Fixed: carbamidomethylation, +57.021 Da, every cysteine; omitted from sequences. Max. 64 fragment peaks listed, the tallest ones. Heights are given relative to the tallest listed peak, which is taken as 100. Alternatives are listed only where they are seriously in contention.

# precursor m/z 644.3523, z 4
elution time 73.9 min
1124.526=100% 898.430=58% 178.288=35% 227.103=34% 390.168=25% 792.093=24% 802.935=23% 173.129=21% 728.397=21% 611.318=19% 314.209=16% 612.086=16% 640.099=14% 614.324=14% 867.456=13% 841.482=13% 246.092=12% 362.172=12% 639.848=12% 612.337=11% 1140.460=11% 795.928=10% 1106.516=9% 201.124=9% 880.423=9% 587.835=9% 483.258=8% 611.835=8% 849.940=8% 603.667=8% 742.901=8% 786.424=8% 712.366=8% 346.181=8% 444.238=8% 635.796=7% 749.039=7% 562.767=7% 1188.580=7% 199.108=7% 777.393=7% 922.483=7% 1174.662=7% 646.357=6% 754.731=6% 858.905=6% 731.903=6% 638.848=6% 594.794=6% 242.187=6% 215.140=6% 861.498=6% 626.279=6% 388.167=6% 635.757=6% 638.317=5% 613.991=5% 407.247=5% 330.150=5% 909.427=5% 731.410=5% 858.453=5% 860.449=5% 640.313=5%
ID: unassigned
Observed mass: 2573.380 Da

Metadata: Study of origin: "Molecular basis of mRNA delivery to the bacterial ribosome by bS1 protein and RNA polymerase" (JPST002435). Origin (species): Escherichia coli. Conditions of this sample: fraction: peptide SEC fraction 8. Enzymatic digestion was performed using trypsin. Instrument: Orbitrap Fusion Lumos (fragmentation by HCD).